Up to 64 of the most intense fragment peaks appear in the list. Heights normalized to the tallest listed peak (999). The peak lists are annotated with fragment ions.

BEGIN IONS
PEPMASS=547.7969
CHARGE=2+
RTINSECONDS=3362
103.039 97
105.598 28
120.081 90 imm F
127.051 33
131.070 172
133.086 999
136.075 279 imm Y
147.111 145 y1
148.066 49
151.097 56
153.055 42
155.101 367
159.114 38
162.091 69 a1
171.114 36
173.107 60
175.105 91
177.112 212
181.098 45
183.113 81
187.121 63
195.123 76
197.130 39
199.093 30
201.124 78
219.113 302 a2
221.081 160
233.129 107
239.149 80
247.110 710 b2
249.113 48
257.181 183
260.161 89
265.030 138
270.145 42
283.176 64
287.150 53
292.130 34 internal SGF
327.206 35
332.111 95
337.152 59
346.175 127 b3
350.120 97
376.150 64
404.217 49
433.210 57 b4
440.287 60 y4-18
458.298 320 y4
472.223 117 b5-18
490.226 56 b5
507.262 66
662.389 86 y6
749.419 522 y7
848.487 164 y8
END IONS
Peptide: [+26.0157]-YGVSGFPTLK, 0.90
Precursor error: -1.4 ppm | Bond coverage: 6 of 9 | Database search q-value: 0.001 | Measured neutral mass: 1093.579 Da | Order not shown by the fragments: Y1-G2, P7-L9

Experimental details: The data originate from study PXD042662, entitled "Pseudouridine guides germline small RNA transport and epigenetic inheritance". Sampled organism(s): Arabidopsis thaliana. The study asks whether pseudouridine marks inherited germline small RNAs in Arabidopsis and mouse. This proteomics part immunoprecipitates GFP-tagged NHP2, a cofactor of the pseudouridine synthase DKC1, from Arabidopsis plants and compares it with control immunoprecipitations from wild-type Col-0 plants to find interacting proteins such as Argonautes. Sample details: extract: anti-GFP immunoprecipitation. The enzyme used for digestion was trypsin. Spectra from Orbitrap Exploris 480.